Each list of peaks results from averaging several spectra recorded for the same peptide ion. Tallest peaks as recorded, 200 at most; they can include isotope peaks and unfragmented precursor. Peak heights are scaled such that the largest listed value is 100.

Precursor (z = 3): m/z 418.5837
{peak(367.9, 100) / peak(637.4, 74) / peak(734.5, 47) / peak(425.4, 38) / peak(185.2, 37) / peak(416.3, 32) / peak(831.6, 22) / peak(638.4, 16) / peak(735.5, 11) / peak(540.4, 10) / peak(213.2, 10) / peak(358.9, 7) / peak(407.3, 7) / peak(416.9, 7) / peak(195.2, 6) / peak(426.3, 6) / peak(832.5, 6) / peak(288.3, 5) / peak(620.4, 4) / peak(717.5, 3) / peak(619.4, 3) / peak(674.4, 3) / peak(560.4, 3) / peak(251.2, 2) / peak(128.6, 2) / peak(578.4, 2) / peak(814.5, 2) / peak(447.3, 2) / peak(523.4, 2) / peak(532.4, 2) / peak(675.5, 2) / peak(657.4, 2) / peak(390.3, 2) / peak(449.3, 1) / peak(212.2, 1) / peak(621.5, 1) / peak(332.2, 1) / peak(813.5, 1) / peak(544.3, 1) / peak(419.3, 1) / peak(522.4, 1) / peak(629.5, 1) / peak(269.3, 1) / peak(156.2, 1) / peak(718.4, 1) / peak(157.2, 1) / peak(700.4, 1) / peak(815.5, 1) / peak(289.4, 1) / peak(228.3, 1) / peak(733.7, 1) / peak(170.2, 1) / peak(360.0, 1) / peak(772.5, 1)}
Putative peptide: LVPLPPPDHLR
How sure: confident
Mods: none
Explained intensity: 89%
Backbone bonds with an ion: 7 of 10
Order not shown by the fragments: L1-V2, P3-L4, L10-R11
Assignments: y2+ = 288.3; y3+ = 425.4; y4+ = 540.4; y5+ = 637.4; y6+ = 734.5; y6++ = 367.9; y7+ = 831.6; y7++ = 416.3; b2+ = 213.2; y5-H2O+ = 619.4; y5-NH3+ = 620.4; y6-NH3+ = 717.5; y6-H2O++ = 358.9; b2-H2O+ = 195.2; a2+ = 185.2; y3+ iso1 = 426.3; y5-NH3+ iso1 = 621.5; y5+ iso1 = 638.4; y6-NH3+ iso1 = 718.4; y6+ iso1 = 735.5; y7+ iso1 = 832.5

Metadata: The sample was sourced from Zea mays. Fragmentation technique: HCD. Fragment tolerance: 0.5 m/z.